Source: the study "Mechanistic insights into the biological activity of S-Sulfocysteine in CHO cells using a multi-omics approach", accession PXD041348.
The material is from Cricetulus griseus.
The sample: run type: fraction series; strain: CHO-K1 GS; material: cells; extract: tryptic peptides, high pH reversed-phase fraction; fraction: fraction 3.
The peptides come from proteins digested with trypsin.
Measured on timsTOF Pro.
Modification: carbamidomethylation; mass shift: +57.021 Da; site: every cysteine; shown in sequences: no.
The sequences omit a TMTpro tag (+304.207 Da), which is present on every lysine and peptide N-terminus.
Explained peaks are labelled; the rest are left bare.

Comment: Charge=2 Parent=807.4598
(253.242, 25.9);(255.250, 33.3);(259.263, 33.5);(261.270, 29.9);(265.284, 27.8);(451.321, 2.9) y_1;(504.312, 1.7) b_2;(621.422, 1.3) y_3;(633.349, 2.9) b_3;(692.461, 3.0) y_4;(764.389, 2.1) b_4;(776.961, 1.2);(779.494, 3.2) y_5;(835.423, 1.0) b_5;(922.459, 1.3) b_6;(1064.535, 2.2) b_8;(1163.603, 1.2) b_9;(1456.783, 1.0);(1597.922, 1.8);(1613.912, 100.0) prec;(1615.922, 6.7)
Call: AQEMASAAVK
Match confidence: 90%
Modified residues: only the fixed ones
Formula: C57[13C]14H122N14[15N]4O21S
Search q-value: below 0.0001